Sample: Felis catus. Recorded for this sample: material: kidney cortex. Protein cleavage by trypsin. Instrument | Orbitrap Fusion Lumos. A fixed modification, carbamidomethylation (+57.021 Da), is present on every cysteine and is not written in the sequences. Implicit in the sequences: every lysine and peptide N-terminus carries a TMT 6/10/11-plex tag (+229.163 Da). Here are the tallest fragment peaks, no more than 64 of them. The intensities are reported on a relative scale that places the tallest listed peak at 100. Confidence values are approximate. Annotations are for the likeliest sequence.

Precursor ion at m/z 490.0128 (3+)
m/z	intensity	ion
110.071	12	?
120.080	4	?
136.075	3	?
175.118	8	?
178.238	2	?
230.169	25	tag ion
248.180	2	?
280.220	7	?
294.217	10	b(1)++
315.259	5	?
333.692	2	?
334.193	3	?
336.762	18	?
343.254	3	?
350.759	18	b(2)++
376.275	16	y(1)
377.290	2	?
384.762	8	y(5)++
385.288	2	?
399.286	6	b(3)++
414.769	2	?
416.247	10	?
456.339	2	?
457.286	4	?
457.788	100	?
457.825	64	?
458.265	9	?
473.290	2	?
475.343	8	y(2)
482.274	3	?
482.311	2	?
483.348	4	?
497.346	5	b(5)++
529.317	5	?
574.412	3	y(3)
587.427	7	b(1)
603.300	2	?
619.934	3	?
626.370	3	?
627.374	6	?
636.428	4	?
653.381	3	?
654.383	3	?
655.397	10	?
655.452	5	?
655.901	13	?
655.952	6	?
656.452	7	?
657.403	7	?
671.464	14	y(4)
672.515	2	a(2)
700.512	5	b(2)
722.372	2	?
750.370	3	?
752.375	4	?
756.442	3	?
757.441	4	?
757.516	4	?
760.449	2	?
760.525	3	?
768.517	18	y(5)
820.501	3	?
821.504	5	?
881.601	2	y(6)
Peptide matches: {"KLPPVVK": "confident"}
Elemental formula: C62[13C]12H129N12[15N]3O14; Theoretical neutral mass: 1467.0157 Da; Bonds covered: 6 of 6; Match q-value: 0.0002; Measured neutral mass: 1467.017 Da; Residues the ladder does not order: none